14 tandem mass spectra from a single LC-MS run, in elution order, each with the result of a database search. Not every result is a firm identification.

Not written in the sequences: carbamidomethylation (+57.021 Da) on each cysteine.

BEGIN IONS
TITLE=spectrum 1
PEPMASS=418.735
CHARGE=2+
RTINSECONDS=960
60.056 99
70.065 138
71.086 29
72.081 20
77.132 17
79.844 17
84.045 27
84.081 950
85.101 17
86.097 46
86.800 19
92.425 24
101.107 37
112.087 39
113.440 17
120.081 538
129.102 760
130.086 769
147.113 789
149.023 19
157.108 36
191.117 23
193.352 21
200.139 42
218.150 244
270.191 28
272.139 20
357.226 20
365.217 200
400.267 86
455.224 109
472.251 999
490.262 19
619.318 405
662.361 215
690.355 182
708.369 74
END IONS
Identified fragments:
* 472.251 = b4
* 84.081 = immonium K-NH3
* 147.113 = y1
* 130.086 = y1-NH3
* 129.102 = y1-H2O
* 120.081 = immonium F
* 619.318 = b5
* 218.150 = y2
* 662.361 = a6
* 365.217 = y3
* 690.355 = b6
* 455.224 = b4-NH3
* 86.097 = immonium L/I
* 200.139 = y2-H2O
* 112.087 = immonium R-NH3
* 101.107 = immonium K
* 270.191 = b2
* 357.226 = b3
Ranked matches:
#1 RLSDFAK 99%

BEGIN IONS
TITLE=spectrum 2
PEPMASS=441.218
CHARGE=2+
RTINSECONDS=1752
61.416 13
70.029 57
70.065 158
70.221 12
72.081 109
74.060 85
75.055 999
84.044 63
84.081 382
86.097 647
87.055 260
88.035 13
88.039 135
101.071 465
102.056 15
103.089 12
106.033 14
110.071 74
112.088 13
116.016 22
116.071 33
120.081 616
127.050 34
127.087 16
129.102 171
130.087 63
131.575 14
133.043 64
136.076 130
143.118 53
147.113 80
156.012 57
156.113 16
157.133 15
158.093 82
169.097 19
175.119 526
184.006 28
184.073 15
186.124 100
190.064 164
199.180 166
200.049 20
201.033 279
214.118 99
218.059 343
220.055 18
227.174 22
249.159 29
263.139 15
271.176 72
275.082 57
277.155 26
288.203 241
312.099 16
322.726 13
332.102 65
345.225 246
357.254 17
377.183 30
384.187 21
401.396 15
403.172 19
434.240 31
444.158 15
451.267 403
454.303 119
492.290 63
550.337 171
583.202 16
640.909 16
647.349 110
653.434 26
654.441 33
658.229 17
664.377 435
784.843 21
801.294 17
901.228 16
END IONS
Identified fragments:
* 86.097 = immonium L/I
* 175.119 = y1
* 664.377 = y5
* 451.267 = y3
* 218.059 = b2
* 87.055 = immonium N
* 288.203 = y2
* 550.337 = y4
* 190.064 = a2
* 136.076 = immonium Y
* 647.349 = y5-NH3
* 72.081 = immonium V
* 158.093 = y1-NH3
* 271.176 = y2-NH3
* 332.102 = b3
* 133.043 = immonium C(cam)
* 434.240 = y3-NH3
* 377.183 = int. NVY
* 200.049 = b2-H2O
* 112.088 = immonium R-NH3
Ranked matches:
#1 GCNVYIR 99%

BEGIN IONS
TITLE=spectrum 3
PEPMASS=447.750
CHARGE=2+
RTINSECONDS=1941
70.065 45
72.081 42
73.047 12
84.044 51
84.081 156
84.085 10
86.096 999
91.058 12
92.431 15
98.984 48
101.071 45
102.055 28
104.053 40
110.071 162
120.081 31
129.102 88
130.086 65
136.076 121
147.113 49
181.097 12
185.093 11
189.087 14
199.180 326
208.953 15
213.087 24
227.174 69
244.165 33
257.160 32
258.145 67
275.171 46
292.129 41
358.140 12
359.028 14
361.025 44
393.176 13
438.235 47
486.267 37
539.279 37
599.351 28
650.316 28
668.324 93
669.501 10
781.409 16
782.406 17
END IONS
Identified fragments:
* 86.096 = immonium L/I
* 199.180 = a2
* 84.081 = immonium K-NH3
* 136.076 = immonium Y
* 668.324 = y5
* 129.102 = y1-H2O
* 227.174 = b2
* 258.145 = y2-NH3
* 130.086 = y1-NH3
* 84.044 = immonium E-H2O
* 147.113 = y1
* 438.235 = y3
* 275.171 = y2
* 101.071 = immonium Q
* 292.129 = int. YQ
* 539.279 = y4
* 257.160 = y2-H2O
* 650.316 = y5-H2O
* 102.055 = immonium E
* 781.409 = y6
* 393.176 = int. TYQ
Ranked matches:
#1 LLETYQK 99%

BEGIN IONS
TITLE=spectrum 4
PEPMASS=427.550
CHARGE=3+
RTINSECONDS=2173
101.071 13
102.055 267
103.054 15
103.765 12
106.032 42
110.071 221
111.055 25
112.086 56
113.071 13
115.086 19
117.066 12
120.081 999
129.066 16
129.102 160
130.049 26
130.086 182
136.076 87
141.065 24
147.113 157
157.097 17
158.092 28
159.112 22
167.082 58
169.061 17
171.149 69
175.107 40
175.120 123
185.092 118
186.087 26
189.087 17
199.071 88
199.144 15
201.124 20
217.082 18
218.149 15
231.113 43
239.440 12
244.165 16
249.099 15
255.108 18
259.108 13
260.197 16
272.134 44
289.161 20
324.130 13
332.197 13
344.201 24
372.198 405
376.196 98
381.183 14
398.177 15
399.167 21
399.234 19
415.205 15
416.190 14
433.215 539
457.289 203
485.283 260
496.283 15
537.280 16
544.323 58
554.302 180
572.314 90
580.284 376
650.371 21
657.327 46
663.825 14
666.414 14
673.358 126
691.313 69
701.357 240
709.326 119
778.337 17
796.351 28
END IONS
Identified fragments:
* 120.081 = immonium F
* 433.215 = y4
* 372.198 = b3
* 580.284 = y5
* 102.055 = immonium E
* 485.283 = b4
* 701.357 = b6
* 457.289 = a4
* 554.302 = b5-H2O
* 673.358 = a6
* 175.120 = y1
* 709.326 = y6
* 376.196 = y3
* 572.314 = b5
* 199.071 = int. SE-H2O
* 691.313 = y6-H2O
* 544.323 = a5
* 112.086 = immonium R-NH3
* 272.134 = y2-NH3
* 796.351 = y7
* 158.092 = y1-NH3
* 344.201 = a3
* 289.161 = y2
* 201.124 = int. LS
* 217.082 = int. SE
* 189.087 = int. SE-CO
* 415.205 = y4-H2O
* 416.190 = y4-NH3
Ranked matches:
#1 RTNLSEFGSNR 99%

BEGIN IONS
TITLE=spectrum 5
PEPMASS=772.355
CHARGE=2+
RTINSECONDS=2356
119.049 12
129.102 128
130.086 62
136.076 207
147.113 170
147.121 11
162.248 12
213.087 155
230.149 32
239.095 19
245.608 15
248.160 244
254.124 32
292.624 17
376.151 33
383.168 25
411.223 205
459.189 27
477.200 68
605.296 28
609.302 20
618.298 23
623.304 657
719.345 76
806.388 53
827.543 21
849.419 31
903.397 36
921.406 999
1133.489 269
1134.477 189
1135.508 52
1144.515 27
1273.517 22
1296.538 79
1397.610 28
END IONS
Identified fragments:
* 921.406 = b8
* 623.304 = y5
* 1133.489 = b10
* 248.160 = y2
* 136.076 = immonium Y
* 411.223 = y3
* 147.113 = y1
* 213.087 = int. DP
* 129.102 = y1-H2O
* 1296.538 = b11
* 719.345 = b6
* 477.200 = int. PDYT
* 130.086 = y1-NH3
* 903.397 = b8-H2O
* 376.151 = int. PDY
* 254.124 = b2-NH3
* 230.149 = y2-H2O
* 605.296 = y5-H2O
* 1144.515 = y10
* 383.168 = b3-NH3
* 618.298 = b5
Ranked matches:
#1 NREFATSDPDYTK 99%

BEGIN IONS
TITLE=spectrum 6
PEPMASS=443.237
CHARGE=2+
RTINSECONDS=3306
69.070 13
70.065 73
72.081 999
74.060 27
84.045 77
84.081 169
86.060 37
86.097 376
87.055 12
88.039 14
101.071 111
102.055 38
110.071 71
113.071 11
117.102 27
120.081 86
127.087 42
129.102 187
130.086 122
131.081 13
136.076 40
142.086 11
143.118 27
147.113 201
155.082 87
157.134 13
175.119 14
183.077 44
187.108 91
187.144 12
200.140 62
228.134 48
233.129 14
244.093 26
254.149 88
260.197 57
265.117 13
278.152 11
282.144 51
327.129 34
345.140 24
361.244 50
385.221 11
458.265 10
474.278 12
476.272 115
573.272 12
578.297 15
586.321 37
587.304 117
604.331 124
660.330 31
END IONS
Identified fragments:
* 72.081 = immonium V
* 86.097 = immonium L/I
* 147.113 = y1
* 129.102 = y1-H2O
* 84.081 = immonium K-NH3
* 604.331 = y5
* 130.086 = y1-NH3
* 587.304 = y5-NH3
* 476.272 = y4
* 101.071 = immonium Q
* 254.149 = a3
* 155.082 = a2
* 84.045 = a1
* 200.140 = int. VQ-CO
* 260.197 = y2
* 282.144 = b3
* 361.244 = y3
* 228.134 = int. VQ
* 183.077 = b2
* 586.321 = y5-H2O
* 327.129 = int. QDT-H2O
* 74.060 = immonium T
* 244.093 = int. QD
* 345.140 = int. QDT
* 88.039 = immonium D
* 265.117 = b3-NH3
* 458.265 = y4-H2O
Ranked matches:
#1 (-17.03)-QAVQDTIK 99%

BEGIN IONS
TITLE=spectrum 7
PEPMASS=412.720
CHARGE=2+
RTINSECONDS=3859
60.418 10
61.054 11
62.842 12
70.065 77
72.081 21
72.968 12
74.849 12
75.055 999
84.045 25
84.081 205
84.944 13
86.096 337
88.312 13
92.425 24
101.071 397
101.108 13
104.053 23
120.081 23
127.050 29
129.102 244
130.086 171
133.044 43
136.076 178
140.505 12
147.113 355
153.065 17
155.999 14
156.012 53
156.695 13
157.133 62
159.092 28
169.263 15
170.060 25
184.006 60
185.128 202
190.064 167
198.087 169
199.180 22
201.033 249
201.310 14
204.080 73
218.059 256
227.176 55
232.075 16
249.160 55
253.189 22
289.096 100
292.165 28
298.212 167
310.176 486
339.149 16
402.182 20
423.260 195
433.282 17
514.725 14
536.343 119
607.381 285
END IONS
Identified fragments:
* 310.176 = y2
* 147.113 = y1
* 86.096 = immonium L/I
* 607.381 = y5
* 218.059 = b2
* 129.102 = y1-H2O
* 84.081 = immonium K-NH3
* 185.128 = int. AI
* 423.260 = y3
* 136.076 = immonium Y
* 130.086 = y1-NH3
* 298.212 = int. AIL
* 190.064 = a2
* 536.343 = y4
* 289.096 = b3
* 204.080 = int. CA-CO
* 157.133 = int. AI-CO
* 227.176 = int. IL
* 133.044 = immonium C(cam)
* 292.165 = y2-H2O
* 199.180 = int. IL-CO
* 402.182 = b4
* 232.075 = int. CA
* 101.108 = immonium K
Ranked matches:
#1 GCAILYK 65%
#2 GCALLYK 30%
These differ only by I and L, which have the same mass.

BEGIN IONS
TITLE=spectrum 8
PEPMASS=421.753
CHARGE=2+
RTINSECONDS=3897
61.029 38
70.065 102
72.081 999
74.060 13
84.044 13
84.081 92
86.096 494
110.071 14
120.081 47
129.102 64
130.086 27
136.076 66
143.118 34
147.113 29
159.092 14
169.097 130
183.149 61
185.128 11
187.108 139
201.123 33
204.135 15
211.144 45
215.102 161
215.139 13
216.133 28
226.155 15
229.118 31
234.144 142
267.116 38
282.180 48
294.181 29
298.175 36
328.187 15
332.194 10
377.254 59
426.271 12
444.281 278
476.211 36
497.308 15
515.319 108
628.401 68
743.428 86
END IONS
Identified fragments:
* 72.081 = immonium V
* 86.096 = immonium L/I
* 444.281 = y4
* 215.102 = b2
* 234.144 = y2
* 187.108 = a2
* 169.097 = int. AP
* 515.319 = y5
* 70.065 = immonium P
* 84.081 = immonium K-NH3
* 743.428 = y7
* 628.401 = y6
* 129.102 = y1-H2O
* 183.149 = int. PI-CO
* 282.180 = int. IAP
* 211.144 = int. PI
* 298.175 = int. PIS
* 201.123 = int. IS
* 229.118 = int. DI
* 147.113 = y1
* 216.133 = y2-H2O
* 130.086 = y1-NH3
* 497.308 = y5-H2O
* 328.187 = b3
* 426.271 = y4-H2O
* 185.128 = int. IA
Ranked matches:
#1 VDIAPISK 99%

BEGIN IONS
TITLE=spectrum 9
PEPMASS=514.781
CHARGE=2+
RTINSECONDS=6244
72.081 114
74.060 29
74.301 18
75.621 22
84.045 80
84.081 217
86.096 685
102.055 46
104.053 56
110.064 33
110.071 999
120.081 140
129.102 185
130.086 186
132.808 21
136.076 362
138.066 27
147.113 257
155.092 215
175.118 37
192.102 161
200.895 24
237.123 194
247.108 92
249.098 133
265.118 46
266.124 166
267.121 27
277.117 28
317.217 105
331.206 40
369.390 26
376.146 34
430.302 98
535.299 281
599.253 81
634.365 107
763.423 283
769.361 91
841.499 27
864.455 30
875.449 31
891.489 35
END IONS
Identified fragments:
* 110.071 = immonium H
* 86.096 = immonium L/I
* 763.423 = y7
* 147.113 = y1
* 84.081 = immonium K-NH3
* 130.086 = y1-NH3
* 129.102 = y1-H2O
* 266.124 = b2
* 120.081 = immonium F
* 249.098 = b2-NH3
* 317.217 = y3
* 430.302 = y4
* 769.361 = b7
* 599.253 = b5
* 84.045 = immonium E-H2O
* 102.055 = immonium E
* 891.489 = y8
* 277.117 = int. FE
Ranked matches:
#1 HQGFEIGLK 99%
Likely co-fragmented peptide: YTEVGFVGR [z=2] - y1 175.118, b2 265.118, y3 331.206, y5 535.299, y6 634.365, y8 864.455

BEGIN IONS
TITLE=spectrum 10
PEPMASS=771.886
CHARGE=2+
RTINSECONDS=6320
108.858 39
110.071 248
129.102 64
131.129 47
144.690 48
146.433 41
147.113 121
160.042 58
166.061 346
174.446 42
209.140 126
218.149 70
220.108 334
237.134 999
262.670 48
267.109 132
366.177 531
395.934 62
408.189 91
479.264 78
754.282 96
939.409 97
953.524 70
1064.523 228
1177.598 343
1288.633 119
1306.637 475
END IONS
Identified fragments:
* 237.134 = b2
* 366.177 = b3
* 1306.637 = y12
* 1177.598 = y11
* 110.071 = immonium H
* 1064.523 = y10
* 267.109 = int. HE
* 209.140 = a2
* 147.113 = y1
* 1288.633 = y12-H2O
* 939.409 = b8
* 479.264 = b4
* 218.149 = y2
* 129.102 = y1-H2O
Ranked matches:
#1 VHELSEDEVSSIAK 90%

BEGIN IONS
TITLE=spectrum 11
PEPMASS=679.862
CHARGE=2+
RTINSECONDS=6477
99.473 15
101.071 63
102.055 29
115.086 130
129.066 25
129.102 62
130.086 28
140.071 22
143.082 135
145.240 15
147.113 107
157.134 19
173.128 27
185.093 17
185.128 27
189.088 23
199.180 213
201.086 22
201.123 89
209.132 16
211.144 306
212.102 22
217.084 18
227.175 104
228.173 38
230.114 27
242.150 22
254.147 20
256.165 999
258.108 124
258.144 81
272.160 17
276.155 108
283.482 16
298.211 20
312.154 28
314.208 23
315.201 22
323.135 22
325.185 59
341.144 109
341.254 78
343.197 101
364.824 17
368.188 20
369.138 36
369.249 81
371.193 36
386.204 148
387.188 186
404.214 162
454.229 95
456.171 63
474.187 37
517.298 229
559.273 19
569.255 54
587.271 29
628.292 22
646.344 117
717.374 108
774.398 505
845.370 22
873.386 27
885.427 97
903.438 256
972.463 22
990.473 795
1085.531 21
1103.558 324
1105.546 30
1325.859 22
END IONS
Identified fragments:
* 256.165 = b3
* 990.473 = y9
* 774.398 = y7
* 1103.558 = y10
* 903.438 = y8
* 517.298 = y4
* 199.180 = int. IL-CO
* 387.188 = y3-NH3
* 404.214 = y3
* 386.204 = y3-H2O
* 143.082 = b2
* 115.086 = a2
* 258.108 = int. QE
* 646.344 = y5
* 717.374 = y6
* 276.155 = y2
* 147.113 = y1
* 227.175 = int. IL
* 885.427 = y8-H2O
* 201.123 = int. LS
* 369.249 = b4
* 258.144 = y2-H2O
* 341.254 = a4
* 101.071 = immonium Q
* 129.102 = y1-H2O
* 228.173 = a3
* 371.193 = int. EIQ
* 102.055 = immonium E
* 130.086 = y1-NH3
* 185.128 = int. AI
* 230.114 = int. QE-CO
* 173.128 = int. LS-CO
* 129.066 = int. GA
* 314.208 = int. ILS
* 189.088 = int. SE-CO
* 201.086 = int. AE
* 972.463 = y9-H2O
* 242.150 = int. IQ
* 298.211 = int. AIL
* 157.134 = int. AI-CO
* 217.084 = int. SE
Ranked matches:
#1 AAILSEGAEIQEK 99%

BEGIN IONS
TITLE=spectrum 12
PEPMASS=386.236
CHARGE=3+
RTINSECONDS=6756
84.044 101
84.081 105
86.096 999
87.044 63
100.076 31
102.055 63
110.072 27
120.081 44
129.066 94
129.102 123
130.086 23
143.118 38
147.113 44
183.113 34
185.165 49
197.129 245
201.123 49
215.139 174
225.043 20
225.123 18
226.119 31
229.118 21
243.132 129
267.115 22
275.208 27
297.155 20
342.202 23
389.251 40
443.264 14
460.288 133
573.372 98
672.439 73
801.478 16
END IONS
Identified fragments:
* 86.096 = immonium L/I
* 215.139 = a2
* 460.288 = y4
* 243.132 = b2
* 129.102 = y1-H2O
* 84.081 = immonium K-NH3
* 84.044 = immonium E-H2O
* 573.372 = y5
* 672.439 = y6
* 102.055 = a1
* 201.123 = int. EV-CO
* 147.113 = y1
* 389.251 = y3
* 275.208 = y2
* 130.086 = y1-NH3
* 342.202 = int. LEV
* 229.118 = int. EV
* 225.123 = b2-H2O
* 801.478 = y7
* 443.264 = y4-NH3
Ranked matches:
#1 EILEVIANKK 99%

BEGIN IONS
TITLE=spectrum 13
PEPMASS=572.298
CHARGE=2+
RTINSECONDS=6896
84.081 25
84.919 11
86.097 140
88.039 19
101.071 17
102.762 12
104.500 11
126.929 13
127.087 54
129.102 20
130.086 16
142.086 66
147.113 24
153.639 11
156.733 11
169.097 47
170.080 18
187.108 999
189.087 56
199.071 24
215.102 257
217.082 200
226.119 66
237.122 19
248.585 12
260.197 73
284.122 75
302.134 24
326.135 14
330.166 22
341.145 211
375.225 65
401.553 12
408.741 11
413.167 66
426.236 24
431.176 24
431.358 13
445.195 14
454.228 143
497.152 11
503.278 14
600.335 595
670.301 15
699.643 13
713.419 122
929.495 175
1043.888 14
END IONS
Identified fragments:
* 187.108 = a2
* 600.335 = y5
* 215.102 = b2
* 341.145 = int. PQD
* 217.082 = int. SE
* 929.495 = y8
* 454.228 = int. IPQD
* 86.097 = immonium L/I
* 713.419 = y6
* 284.122 = b3-H2O
* 260.197 = y2
* 226.119 = int. PQ
* 413.167 = b4-H2O
* 375.225 = y3
* 189.087 = int. SE-CO
* 84.081 = immonium K-NH3
* 199.071 = int. SE-H2O
* 302.134 = b3
* 147.113 = y1
* 431.176 = b4
* 330.166 = int. SEI
* 129.102 = y1-H2O
* 88.039 = a1
* 101.071 = immonium Q
* 130.086 = y1-NH3
* 503.278 = y4
Ranked matches:
#1 DVSEIPQDIK 99%

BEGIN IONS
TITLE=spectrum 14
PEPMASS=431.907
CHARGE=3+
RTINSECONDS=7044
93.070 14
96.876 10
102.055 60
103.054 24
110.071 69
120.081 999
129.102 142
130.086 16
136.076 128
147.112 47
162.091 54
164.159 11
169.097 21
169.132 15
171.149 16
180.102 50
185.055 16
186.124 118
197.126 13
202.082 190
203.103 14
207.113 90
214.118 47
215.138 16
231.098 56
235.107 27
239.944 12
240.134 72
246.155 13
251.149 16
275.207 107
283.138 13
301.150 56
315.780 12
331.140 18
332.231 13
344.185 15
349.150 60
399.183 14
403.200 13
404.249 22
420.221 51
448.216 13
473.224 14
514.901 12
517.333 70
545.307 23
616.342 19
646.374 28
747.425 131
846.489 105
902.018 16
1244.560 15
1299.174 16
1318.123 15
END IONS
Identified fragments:
* 120.081 = immonium F
* 202.082 = int. SN
* 129.102 = y1-H2O
* 747.425 = y6
* 186.124 = int. NV-CO
* 275.207 = y2
* 846.489 = y7
* 207.113 = a2
* 517.333 = y4
* 102.055 = immonium E
* 349.150 = b3
* 231.098 = int. TE
* 301.150 = int. SNV
* 420.221 = a4
* 147.112 = y1
* 214.118 = int. NV
* 646.374 = y5
* 235.107 = b2
* 404.249 = y3
* 331.140 = b3-H2O
* 130.086 = y1-NH3
* 473.224 = int. TEIE
* 203.103 = int. TE-CO
* 448.216 = b4
* 283.138 = int. SNV-H2O
Ranked matches:
#1 FSNVVTEIEKK 99%

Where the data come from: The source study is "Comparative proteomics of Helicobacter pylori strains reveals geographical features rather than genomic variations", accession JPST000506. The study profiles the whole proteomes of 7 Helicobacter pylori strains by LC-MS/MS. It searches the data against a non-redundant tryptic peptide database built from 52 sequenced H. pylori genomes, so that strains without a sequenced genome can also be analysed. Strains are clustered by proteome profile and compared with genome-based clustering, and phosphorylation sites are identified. Digestion protease: trypsin.